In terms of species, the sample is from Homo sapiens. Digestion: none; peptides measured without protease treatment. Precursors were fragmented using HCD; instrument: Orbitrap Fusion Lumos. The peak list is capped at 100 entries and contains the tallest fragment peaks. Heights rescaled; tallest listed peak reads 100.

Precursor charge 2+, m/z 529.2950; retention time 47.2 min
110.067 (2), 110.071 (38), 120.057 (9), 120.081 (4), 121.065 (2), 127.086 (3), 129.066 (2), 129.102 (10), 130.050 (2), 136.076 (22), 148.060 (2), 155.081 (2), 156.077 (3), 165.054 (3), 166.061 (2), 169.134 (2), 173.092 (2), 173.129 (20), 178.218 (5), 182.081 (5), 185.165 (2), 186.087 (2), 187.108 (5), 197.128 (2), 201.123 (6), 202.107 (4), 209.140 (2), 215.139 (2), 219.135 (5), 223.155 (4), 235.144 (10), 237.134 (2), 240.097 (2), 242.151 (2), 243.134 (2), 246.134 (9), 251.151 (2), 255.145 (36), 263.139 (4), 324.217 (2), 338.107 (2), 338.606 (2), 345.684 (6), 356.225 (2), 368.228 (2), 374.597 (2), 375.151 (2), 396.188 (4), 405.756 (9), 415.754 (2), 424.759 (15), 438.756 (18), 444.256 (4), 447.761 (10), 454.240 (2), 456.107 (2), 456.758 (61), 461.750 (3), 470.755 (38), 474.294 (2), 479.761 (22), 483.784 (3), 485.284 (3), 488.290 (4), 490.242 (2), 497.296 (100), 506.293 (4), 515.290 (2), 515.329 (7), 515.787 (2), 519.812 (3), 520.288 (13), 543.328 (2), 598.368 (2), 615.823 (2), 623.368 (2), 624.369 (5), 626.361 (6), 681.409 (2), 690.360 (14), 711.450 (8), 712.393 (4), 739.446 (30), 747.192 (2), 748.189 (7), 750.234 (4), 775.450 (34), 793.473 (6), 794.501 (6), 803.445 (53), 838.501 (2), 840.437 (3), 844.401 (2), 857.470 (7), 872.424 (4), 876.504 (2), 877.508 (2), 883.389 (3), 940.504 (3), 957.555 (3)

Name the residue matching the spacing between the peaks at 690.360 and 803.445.
The gap comes to 113.085. The residue that fits is leucine or isoleucine (L/I), residue mass 113.084.

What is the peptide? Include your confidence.
1) SLSRVM(ox)IHV - 99%

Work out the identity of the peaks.
497.30 parent-CH4SO^2; 803.45 b7; 110.07 imm H; 470.76 b8^2; 255.15 y2; 775.45 a7; 739.45 b7-CH4SO; 173.13 a2; 690.36 b6; 520.29 parent-H2O^2; 515.33 a5; 857.47 y7; 345.68 b6^2; 793.47 y7-CH4SO; 201.12 b2; 626.36 b6-CH4SO; 444.26 b4; 940.50 b8; 840.44 y7-NH3; 461.75 b8-H2O^2; 237.13 y2-H2O; 543.33 b5; 368.23 y3; 490.24 SRVM(ox) internal; 876.50 b8-CH4SO

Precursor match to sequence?
Theoretical m/z = 529.2948, thus error = +0.4 ppm.

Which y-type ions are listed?
y2, y3 and y7.